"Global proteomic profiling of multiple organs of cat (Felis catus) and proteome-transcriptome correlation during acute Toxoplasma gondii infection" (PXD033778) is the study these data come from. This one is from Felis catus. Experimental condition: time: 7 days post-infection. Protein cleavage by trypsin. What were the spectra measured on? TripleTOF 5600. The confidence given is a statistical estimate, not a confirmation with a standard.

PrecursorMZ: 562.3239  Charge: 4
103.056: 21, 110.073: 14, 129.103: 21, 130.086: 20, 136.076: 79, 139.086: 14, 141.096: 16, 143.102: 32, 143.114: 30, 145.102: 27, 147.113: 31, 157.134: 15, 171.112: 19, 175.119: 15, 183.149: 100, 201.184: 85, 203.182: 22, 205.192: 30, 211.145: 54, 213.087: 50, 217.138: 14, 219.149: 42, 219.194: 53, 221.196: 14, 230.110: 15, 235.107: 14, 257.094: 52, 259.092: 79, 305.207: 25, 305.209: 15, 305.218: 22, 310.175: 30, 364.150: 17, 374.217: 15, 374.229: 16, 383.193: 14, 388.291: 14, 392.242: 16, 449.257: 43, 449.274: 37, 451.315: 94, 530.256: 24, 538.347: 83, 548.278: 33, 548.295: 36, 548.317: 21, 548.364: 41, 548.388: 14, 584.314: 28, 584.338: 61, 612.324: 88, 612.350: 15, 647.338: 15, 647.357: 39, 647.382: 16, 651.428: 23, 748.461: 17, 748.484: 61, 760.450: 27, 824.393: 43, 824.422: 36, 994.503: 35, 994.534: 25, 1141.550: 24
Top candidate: [iTRAQ8plex]-SGYPDIGFPLFPLSK[iTRAQ8plex] (high)
Mods: an iTRAQ 8-plex tag on the N-terminus and an iTRAQ 8-plex tag on K15; Chemical formula: C94[13C]14H164N22[15N]2O27; Theoretical neutral mass: 2245.2608 Da; From protein: UBC core domain-containing protein (UBE2O, A0ABI7XMN2); Position in protein: 1227-1241; Organism: Felis catus; Neutral mass: 2245.266 Da; Residues whose order the peaks leave open: P4-D5, I6-G7, F8-F11
Ions assigned: 136.08 -> Y immonium | 305.21 -> tag ion | 383.19 -> internal-PDIG | 392.24 -> b1 | 449.27 -> b2 | 451.32 -> y1 | 530.26 -> internal-PDIGF | 538.35 -> y2 | 584.34 -> a3 | 612.32 -> b3 | 651.43 -> y3 | 748.48 -> y4 | 760.45 -> y11-H2O^2 | 824.42 -> b5 | 994.50 -> b7